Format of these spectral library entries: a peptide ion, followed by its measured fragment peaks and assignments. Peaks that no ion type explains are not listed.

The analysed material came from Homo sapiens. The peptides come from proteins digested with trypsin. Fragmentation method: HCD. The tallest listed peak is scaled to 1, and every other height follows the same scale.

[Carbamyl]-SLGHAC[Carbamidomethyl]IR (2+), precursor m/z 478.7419
<pre>
	110.072 / 0.53 [imm H]
	131.045 / 0.07 [b1]
	158.093 / 0.08 [y1-17]
	175.119 / 0.44 [y1]
	226.119 / 0.20 [b2-18]
	244.129 / 0.08 [b2]
	266.127 / 0.05 [internal GHA]
	288.203 / 0.07 [y2]
	308.171 / 0.05 [internal LGH]
	328.669 / 0.07 [y5(2+)]
	357.178 / 0.05 [y6(2+)]
	410.215 / 0.07 [a4]
	438.210 / 0.05 [b4]
	448.234 / 0.29 [y3]
	519.272 / 1.00 [y4]
	656.331 / 0.34 [y5]
	713.353 / 0.96 [y6]
	826.433 / 0.05 [y7]
</pre>
How sure: 99%